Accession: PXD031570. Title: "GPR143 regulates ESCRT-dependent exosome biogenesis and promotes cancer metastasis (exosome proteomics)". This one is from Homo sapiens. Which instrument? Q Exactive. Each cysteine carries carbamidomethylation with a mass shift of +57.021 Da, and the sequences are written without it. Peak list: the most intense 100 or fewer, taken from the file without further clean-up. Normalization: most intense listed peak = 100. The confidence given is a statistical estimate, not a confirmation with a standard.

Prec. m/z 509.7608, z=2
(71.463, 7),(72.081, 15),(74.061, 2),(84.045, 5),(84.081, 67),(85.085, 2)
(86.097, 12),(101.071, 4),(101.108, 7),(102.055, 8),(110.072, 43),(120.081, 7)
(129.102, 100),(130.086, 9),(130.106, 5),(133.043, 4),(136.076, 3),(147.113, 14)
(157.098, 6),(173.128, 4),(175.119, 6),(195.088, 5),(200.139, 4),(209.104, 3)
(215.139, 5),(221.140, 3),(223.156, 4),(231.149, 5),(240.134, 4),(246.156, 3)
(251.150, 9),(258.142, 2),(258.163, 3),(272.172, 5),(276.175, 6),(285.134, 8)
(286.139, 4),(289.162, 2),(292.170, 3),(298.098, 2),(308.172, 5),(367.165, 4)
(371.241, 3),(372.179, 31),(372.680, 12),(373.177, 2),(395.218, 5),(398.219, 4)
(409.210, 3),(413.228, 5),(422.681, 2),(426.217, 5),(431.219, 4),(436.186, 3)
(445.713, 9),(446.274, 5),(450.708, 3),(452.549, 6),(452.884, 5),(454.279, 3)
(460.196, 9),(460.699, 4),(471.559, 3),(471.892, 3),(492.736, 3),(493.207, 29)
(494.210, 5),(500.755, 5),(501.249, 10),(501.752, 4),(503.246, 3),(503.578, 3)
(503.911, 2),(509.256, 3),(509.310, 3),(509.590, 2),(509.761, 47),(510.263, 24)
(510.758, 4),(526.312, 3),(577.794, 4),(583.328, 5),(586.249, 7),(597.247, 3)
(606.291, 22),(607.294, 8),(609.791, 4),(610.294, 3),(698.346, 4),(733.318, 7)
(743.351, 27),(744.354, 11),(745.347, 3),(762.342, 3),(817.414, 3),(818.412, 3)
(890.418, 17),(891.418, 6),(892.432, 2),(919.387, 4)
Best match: KFHIGCEK
Conf.: 0.99
Other candidates: n/a
Mods: only the fixed ones; Calculated monoisotopic mass: 1017.5066 Da; Precursor mass error: +0.5 ppm; Intensity explained: 61%; Protein's organism: Homo sapiens
What each peak is: 147.113 [y_1+], 436.186 [y_3+], 493.207 [y_4+], 606.291 [y_5+], 890.418 [y_7+], 445.713 [y_7++], 413.228 [b_3+], 526.312 [b_4+], 583.328 [b_5+], 292.170 [b_5++], 129.102 [y_1-H2O+], 130.086 [y_1-NH3+], 258.142 [y_2-H2O+], 258.163 [b_2-H2O+], 395.218 [b_3-H2O+], 101.108 [a_1+], 500.755 [p-H2O++], 501.249 [p-NH3++], 509.761 [p++], 308.172 [int(HIG)], 398.219 [int(FHI)], 84.045 [imm E-H2O], 84.081 [imm K-NH3], 86.097 [imm L/I], 102.055 [imm E], 110.072 [imm H], 120.081 [imm F], 133.043 [imm C(cam)], 85.085 [imm K-NH3 M+1], 130.106 [y_1-H2O+ M+1], 494.210 [y_4+ M+1], 501.752 [p-NH3++ M+1], 510.263 [p++ M+1], 510.758 [p++ M+2], 607.294 [y_5+ M+1], 891.418 [y_7+ M+1], 892.432 [y_7+ M+2]